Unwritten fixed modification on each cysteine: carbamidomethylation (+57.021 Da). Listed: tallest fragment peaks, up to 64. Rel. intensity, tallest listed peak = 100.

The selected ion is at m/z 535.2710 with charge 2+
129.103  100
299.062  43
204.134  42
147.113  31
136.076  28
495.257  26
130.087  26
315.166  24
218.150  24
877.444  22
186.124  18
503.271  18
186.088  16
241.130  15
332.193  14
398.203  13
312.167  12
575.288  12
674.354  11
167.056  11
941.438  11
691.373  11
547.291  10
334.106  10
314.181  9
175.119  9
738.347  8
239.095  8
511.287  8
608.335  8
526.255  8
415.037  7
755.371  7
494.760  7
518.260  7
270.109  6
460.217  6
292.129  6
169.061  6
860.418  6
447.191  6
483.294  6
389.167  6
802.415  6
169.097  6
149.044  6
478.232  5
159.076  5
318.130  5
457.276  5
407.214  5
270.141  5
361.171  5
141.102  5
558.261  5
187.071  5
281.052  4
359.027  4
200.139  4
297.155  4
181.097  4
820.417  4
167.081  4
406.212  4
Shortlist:
* KGEM(ox)IYQGK (confidence 99%)
Modified residues: oxidation on M4 | Chemical formula: C46H76N12O15S | Theoretical neutral mass: 1068.5274 Da | Intensity explained: 64% | Bond coverage: 8 of 8 | Precursor neutral mass: 1068.527 Da | Residues the ladder does not order: none
Fragment annotation:
129.103  y1-18
204.134  y2
147.113  y1
136.076  imm(Y)
495.257  y4
130.087  y1-17
315.166  b3
877.444  y8-64
186.124  b2
503.271  prec-64(2+)
332.193  y3
398.203  b4-64
575.288  b5
674.354  b6-64
941.438  y8
547.291  a5
334.106  internal GEM(ox)
314.181  y3-18
738.347  b6
511.287  b5-64
608.335  y5
755.371  y6
447.191  internal GEM(ox)I
802.415  b7-64
169.097  b2-17
478.232  y4-17
361.171  b6-17(2+)
558.261  b5-17
297.155  b3-18
820.417  y7-64

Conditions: Conditions of this sample: organism: Clostridium kluyveri-dominated enrichment culture; material: cell pellet; medium: mineral medium. Cleaved with trypsin. Spectra were acquired by HCD fragmentation; the instrument was Q Exactive.